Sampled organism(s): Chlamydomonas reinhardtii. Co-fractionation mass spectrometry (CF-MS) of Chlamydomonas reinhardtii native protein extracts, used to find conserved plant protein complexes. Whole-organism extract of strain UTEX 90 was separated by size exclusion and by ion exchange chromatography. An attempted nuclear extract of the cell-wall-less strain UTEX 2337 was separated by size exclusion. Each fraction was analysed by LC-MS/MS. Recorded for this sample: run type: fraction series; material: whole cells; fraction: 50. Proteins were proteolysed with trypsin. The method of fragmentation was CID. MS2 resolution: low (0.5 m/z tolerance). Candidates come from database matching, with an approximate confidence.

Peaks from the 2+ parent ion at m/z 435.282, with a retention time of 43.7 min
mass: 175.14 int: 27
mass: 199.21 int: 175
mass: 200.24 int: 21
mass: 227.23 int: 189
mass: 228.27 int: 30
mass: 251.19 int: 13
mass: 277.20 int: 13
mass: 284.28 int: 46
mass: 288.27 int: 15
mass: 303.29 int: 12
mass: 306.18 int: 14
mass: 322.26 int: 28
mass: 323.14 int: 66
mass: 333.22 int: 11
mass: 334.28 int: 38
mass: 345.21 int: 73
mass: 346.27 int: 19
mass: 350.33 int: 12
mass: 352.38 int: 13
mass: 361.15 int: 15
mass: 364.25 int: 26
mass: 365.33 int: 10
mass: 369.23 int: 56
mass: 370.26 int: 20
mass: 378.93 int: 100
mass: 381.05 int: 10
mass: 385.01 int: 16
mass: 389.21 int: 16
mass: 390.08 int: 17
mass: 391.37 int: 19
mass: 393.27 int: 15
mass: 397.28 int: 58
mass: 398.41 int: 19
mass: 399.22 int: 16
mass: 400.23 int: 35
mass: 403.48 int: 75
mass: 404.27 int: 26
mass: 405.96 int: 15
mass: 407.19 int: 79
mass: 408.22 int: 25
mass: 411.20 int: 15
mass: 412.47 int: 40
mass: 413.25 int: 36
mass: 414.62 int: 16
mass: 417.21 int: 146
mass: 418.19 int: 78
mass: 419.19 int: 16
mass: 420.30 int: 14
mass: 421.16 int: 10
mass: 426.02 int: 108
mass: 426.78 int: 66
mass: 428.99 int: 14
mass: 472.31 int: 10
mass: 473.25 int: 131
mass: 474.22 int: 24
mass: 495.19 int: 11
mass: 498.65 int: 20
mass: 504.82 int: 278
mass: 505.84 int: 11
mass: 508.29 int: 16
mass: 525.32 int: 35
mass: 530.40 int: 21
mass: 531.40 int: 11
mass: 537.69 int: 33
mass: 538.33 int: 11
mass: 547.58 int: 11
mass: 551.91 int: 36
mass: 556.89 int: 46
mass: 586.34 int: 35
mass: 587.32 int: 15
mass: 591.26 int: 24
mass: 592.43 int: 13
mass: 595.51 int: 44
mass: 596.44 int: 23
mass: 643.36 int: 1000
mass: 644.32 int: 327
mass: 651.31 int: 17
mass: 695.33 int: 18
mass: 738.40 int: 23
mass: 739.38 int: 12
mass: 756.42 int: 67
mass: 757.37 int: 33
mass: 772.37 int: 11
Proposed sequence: ILGLQGLR - confident
Mods: none
Chemical formula: C39H72N12O10
Theoretical neutral mass: 868.5494 Da
Observed mass: 868.549 Da
Annotation: 175.14 y1, 199.21 a2, 227.23 b2, 284.28 b3, 345.21 y3, 369.23 a4, 378.93 y7(2+), 397.28 b4, 398.41 b4 13C, 426.02 precursor-18(2+), 473.25 y4, 474.22 y4 13C, 525.32 b5, 586.34 y5, 587.32 y5 13C, 643.36 y6, 644.32 y6 13C, 738.40 y7-18, 739.38 y7-18 13C, 756.42 y7, 757.37 y7 13C